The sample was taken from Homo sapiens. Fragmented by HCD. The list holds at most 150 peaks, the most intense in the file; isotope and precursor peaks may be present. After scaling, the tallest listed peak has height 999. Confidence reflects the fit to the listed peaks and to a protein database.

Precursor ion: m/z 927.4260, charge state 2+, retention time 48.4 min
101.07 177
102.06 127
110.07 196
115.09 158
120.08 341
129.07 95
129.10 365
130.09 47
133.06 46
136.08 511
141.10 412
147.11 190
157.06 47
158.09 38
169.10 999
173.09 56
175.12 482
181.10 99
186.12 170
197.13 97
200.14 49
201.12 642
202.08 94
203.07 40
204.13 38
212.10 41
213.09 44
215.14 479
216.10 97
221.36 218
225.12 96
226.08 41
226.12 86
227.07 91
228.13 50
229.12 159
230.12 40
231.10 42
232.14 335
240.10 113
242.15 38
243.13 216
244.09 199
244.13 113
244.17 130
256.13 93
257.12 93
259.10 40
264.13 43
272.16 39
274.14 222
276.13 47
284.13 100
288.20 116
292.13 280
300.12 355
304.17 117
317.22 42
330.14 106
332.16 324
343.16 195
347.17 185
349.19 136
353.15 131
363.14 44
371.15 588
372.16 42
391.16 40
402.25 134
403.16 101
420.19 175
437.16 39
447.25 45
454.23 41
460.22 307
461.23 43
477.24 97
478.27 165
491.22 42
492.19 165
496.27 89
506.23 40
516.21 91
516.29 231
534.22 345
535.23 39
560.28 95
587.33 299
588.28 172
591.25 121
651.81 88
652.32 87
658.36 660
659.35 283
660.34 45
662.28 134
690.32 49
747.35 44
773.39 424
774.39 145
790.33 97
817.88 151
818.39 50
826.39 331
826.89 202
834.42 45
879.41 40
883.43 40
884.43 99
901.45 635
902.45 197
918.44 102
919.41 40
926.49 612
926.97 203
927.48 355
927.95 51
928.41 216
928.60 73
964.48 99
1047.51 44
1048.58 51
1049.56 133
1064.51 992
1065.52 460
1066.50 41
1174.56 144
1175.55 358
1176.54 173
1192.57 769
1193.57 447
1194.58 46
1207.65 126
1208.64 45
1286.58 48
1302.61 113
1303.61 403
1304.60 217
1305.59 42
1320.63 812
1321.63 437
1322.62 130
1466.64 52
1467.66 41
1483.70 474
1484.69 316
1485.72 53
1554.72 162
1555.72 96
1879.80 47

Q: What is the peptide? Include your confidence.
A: SDPAYQQYQDAANNLR (99%)

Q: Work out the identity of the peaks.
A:
PA internal 169.10
y9 1064.51
y11 1320.63
y10 1192.57
y6 658.36
y8 901.45
b4 371.15
imm. Y 136.08
y1 175.12
y12 1483.70
y9 M+1 1065.52
y10 M+1 1193.57
y11 M+1 1321.63
y7 773.39
PA-CO internal 141.10
y11-NH3 1303.61
y10-NH3 1175.55
b3 300.12
b5 534.22
y14^2 826.39
PAY internal 332.16
y12 M+1 1484.69
PAYQ internal 460.22
y5 587.33
YQ internal 292.13
y4 516.29
y14^2 M+1 826.89
QD internal 244.09
y8 M+1 902.45
a4 343.16
imm. Q 101.07
YQQ internal 420.19
y10-NH3^2 588.28
y13 1554.72
y14-NH3^2 817.88
y10-H2O 1174.56
y3 402.25
b6 662.28
b4-H2O 353.15
y11 M+2 1322.62
y2 288.20
y11-H2O 1302.61
DPA internal 284.13
y8-NH3 884.43
b7 790.33
QD-CO internal 216.10
y13 M+1 1555.72
QQ internal 257.12
b5-H2O 516.21
y11-H2O^2 651.81
y11-H2O^2 M+1 652.32
NL internal 228.13
NL-CO internal 200.14
y10 M+2 1194.58
DP internal 213.09
PAYQ internal M+1 461.23
YQ-CO internal 264.13
b4 M+1 372.16
AYQQ internal 491.22
y8-H2O 883.43
b2 203.07
a5 506.23
y1-NH3 158.09

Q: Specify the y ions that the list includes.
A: y1, y2, y3, y4, y5, y6, y7, y8, y9, y10, y11, y12, y13 and y14.

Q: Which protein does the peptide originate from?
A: Protein disulfide-isomerase A4 (PDIA4, P13667), residues 316 to 331.

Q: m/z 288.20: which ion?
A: Peak at m/z 288.20, assigned y2: the last 2 residues (LR), charge 1+.